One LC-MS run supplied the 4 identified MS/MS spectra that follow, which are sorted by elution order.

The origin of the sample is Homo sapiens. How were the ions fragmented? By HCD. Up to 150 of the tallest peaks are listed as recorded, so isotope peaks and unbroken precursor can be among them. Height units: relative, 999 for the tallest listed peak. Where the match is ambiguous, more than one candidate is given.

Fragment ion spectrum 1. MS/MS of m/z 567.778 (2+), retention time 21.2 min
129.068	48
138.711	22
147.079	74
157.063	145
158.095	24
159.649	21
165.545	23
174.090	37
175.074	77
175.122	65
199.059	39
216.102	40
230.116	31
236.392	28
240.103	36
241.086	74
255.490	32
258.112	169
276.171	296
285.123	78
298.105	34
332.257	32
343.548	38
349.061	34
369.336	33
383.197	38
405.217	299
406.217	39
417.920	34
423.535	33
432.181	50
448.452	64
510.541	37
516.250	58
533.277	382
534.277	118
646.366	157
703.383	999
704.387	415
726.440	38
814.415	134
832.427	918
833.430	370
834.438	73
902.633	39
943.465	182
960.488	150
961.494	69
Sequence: SSQEGLQETR
How sure: near certain, 99%
Lower-ranked matches: none in contention
Modifications: none | Explained intensity: 88%
Fragment matches: 147.079 (a2) | 157.063 (b2-H2O) | 158.095 (y1-NH3) | 175.074 (b2) | 175.122 (y1) | 216.102 (internal-SQ) | 230.116 (internal-QE-CO) | 240.103 (internal-QE-H2O) | 258.112 (internal-QE) | 276.171 (y2) | 285.123 (b3-H2O) | 405.217 (y3) | 406.217 (y3 iso1) | 432.181 (b4) | 516.250 (y4-NH3) | 533.277 (y4) | 534.277 (y4 iso1) | 646.366 (y5) | 703.383 (y6) | 704.387 (y6 iso1) | 814.415 (y7-H2O) | 832.427 (y7) | 833.430 (y7 iso1) | 834.438 (y7 iso2) | 943.465 (y8-NH3) | 960.488 (y8) | 961.494 (y8 iso1)

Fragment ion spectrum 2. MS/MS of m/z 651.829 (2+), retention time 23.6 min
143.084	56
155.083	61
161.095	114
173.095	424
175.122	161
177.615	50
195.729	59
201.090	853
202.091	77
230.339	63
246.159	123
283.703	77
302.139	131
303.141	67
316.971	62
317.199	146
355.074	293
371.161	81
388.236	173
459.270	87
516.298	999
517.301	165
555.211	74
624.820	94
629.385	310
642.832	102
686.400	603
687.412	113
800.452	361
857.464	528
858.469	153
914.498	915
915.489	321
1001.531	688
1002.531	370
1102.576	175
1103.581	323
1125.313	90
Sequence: AETSGGNGLGAAAAR
How sure: near certain, 99%
Lower-ranked matches: none in contention
Modifications: none | Explained intensity: 80%
Fragment matches: 143.084 (internal-AA) | 173.095 (a2) | 175.122 (y1) | 201.090 (b2) | 246.159 (y2) | 302.139 (b3) | 317.199 (y3) | 371.161 (b4-H2O) | 388.236 (y4) | 459.270 (y5) | 516.298 (y6) | 517.301 (y6 iso1) | 629.385 (y7) | 642.832 (parent-H2O²⁺) | 686.400 (y8) | 800.452 (y9) | 857.464 (y10) | 858.469 (y10 iso1) | 914.498 (y11) | 1001.531 (y12) | 1002.531 (y12 iso1) | 1102.576 (y13)

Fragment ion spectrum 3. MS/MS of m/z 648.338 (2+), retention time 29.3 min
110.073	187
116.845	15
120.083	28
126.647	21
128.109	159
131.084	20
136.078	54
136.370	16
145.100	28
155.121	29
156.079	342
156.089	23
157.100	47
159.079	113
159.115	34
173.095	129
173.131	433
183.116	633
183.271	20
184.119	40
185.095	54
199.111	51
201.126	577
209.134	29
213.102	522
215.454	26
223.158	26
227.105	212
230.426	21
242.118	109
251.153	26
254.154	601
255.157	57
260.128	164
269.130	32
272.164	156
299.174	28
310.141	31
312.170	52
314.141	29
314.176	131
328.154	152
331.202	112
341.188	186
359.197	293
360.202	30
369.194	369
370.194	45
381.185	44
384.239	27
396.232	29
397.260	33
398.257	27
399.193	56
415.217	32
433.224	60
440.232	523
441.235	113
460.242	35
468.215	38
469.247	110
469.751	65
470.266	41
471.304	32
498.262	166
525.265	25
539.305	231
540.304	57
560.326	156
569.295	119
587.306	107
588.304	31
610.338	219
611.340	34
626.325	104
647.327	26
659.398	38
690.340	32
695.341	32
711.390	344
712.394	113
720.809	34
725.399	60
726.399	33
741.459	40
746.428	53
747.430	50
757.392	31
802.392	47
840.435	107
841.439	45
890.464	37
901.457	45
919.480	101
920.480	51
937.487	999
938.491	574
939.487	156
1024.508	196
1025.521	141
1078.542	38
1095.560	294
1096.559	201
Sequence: VTASPETAVAGVGH
How sure: near certain, 99%
Lower-ranked matches: none in contention
Modifications: none | Explained intensity: 80%
Fragment matches: 110.073 (Imm-H) | 131.084 (internal-AS-CO) | 145.100 (internal-TA-CO) | 156.079 (y1) | 157.100 (internal-GV) | 159.079 (internal-AS) | 173.095 (internal-TA) | 173.131 (a2) | 183.116 (b2-H2O) | 184.119 (b2-H2O iso1) | 185.095 (internal-SP) | 199.111 (internal-PE-CO) | 201.126 (b2) | 213.102 (y2) | 227.105 (internal-PE) | 242.118 (internal-TAS-H2O) | 254.154 (b3-H2O) | 255.157 (b3-H2O iso1) | 260.128 (internal-TAS) | 272.164 (b3) | 299.174 (internal-AVAG) | 310.141 (internal-PET-H2O) | 312.170 (y3) | 314.141 (internal-SPE) | 328.154 (internal-PET) | 331.202 (a4) | 341.188 (b4-H2O) | 359.197 (b4) | 360.202 (b4 iso1) | 369.194 (y4) | 370.194 (y4 iso1) | 399.193 (internal-PETA) | 440.232 (y5) | 441.235 (y5 iso1) | 460.242 (y10-H2O²⁺) | 469.247 (y10²⁺) | 469.751 (y10²⁺ iso1) | 498.262 (internal-PETAV) | 539.305 (y6) | 540.304 (y6 iso1) | 610.338 (y7) | 611.340 (y7 iso1) | 711.390 (y8) | 712.394 (y8 iso1) | 840.435 (y9) | 841.439 (y9 iso1) | 919.480 (y10-H2O) | 920.480 (y10-H2O iso1) | 937.487 (y10) | 938.491 (y10 iso1) | 939.487 (y10 iso2) | 1095.560 (y12) | 1096.559 (y12 iso1)

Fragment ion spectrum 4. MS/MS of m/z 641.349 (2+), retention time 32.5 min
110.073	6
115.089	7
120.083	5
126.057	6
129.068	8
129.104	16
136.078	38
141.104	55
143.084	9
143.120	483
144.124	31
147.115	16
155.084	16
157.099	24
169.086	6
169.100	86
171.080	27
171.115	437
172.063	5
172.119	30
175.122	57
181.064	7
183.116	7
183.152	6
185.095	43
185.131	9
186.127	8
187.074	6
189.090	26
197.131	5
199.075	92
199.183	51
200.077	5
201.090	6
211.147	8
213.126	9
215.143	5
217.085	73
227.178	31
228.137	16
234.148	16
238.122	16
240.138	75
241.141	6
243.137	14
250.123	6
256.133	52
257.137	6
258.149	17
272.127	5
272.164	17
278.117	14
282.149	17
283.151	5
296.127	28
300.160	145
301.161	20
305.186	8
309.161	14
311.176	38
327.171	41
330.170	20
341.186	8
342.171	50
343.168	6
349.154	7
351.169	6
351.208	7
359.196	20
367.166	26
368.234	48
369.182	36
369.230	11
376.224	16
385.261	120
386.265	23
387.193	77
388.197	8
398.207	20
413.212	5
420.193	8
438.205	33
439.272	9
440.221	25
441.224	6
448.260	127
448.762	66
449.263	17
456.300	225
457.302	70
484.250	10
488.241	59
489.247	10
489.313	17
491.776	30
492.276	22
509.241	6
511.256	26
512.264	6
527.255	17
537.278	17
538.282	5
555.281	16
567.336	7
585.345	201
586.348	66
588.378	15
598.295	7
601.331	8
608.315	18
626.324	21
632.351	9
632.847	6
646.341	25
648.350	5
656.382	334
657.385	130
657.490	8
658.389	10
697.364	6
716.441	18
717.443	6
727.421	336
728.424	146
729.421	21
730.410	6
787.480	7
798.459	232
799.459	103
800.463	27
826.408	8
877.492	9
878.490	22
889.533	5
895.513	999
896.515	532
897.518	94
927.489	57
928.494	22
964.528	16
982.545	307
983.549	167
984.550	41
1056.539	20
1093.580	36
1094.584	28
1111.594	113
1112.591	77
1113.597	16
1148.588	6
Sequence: GLESPAAAEAPLR
How sure: near certain, 99%
Lower-ranked matches: none in contention
Modifications: none | Explained intensity: 88%
Fragment matches: 115.089 (internal-AA-CO) | 141.104 (internal-PA-CO) | 143.084 (internal-AA) | 143.120 (a2) | 144.124 (a2 iso1) | 157.099 (internal-SP-CO) | 169.100 (internal-PA) | 171.115 (b2) | 172.119 (b2 iso1) | 175.122 (y1) | 183.152 (internal-PL-CO) | 185.095 (internal-SP) | 189.090 (internal-ES-CO) | 199.075 (internal-ES-H2O) | 200.077 (internal-ES-H2O iso1) | 201.090 (internal-AE) | 211.147 (internal-PL) | 215.143 (internal-LE-CO) | 217.085 (internal-ES) | 238.122 (internal-SPA-H2O) | 240.138 (internal-PAA) | 241.141 (internal-PAA iso1) | 243.137 (internal-LE) | 256.133 (internal-SPA) | 257.137 (internal-SPA iso1) | 272.127 (internal-AAE) | 272.164 (a3) | 282.149 (b3-H2O) | 283.151 (b3-H2O iso1) | 300.160 (b3) | 301.161 (b3 iso1) | 311.176 (internal-PAAA) | 327.171 (internal-SPAA) | 330.170 (internal-LES) | 343.168 (internal-AAAE) | 359.196 (a4) | 368.234 (y3-NH3) | 369.182 (b4-H2O) | 385.261 (y3) | 386.265 (y3 iso1) | 387.193 (b4) | 388.197 (b4 iso1) | 439.272 (y4-NH3) | 440.221 (internal-PAAAE) | 441.224 (internal-PAAAE iso1) | 448.260 (y9²⁺) | 448.762 (y9²⁺ iso1) | 449.263 (y9²⁺ iso2) | 456.300 (y4) | 457.302 (y4 iso1) | 484.250 (b5) | 491.776 (y10²⁺) | 492.276 (y10²⁺ iso1) | 511.256 (internal-PAAAEA) | 512.264 (internal-PAAAEA iso1) | 537.278 (b6-H2O) | 538.282 (b6-H2O iso1) | 555.281 (b6) | 567.336 (y5-H2O) | 585.345 (y5) | 586.348 (y5 iso1) | 608.315 (b7-H2O) | 626.324 (b7) | 632.351 (parent-H2O²⁺) | 632.847 (parent-H2O²⁺ iso1) | 656.382 (y6) | 657.385 (y6 iso1) | 658.389 (y6 iso2) | 697.364 (b8) | 727.421 (y7) | 728.424 (y7 iso1) | 729.421 (y7 iso2) | 798.459 (y8) | 799.459 (y8 iso1) | 800.463 (y8 iso2) | 826.408 (b9) | 878.490 (y9-NH3) | 895.513 (y9) | 896.515 (y9 iso1) | 897.518 (y9 iso2) | 964.528 (y10-H2O) | 982.545 (y10) | 983.549 (y10 iso1) | 984.550 (y10 iso2) | 1093.580 (y11-H2O) | 1094.584 (y11-H2O iso1) | 1111.594 (y11) | 1112.591 (y11 iso1) | 1113.597 (y11 iso2)